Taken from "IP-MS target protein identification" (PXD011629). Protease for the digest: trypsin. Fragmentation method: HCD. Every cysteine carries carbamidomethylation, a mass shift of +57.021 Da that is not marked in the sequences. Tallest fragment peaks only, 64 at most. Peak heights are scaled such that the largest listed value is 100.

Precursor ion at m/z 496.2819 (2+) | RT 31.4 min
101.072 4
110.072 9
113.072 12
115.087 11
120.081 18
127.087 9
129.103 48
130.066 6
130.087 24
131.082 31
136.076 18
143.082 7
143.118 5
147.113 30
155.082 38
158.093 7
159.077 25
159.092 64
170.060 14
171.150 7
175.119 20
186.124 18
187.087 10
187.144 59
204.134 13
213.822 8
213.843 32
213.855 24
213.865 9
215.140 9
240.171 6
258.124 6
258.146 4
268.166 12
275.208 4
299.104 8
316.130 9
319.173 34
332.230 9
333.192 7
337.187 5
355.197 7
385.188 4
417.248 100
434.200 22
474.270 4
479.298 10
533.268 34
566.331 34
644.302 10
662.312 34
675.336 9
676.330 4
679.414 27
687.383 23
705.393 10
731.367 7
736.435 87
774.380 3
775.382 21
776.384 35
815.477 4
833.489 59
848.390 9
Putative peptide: GTPGLSFGKK
Estimated probability: 99%
Formula: C45H74N12O13
Explained intensity: 43%
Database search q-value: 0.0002
Order not fixed by the main ion series: G1-T2
What each peak is: 120.081 -> Imm-F, 129.103 -> y1-H2O, 130.087 -> y1-NH3, 131.082 -> a2, 147.113 -> y1, 159.077 -> b2, 258.146 -> GLS internal, 268.166 -> PGL internal, 275.208 -> y2, 332.230 -> y3, 333.192 -> FGK internal, 355.197 -> PGLS internal, 417.248 -> y8++, 479.298 -> y4, 566.331 -> y5, 679.414 -> y6, 736.435 -> y7, 815.477 -> y8-H2O, 833.489 -> y8
Apparently also in the isolation window: AAWEVDSGR [z=2] - 143.082 -> b2, 175.119 -> y1, 319.173 -> y3, 434.200 -> y4, 533.268 -> y5, 662.312 -> y6, 848.390 -> y7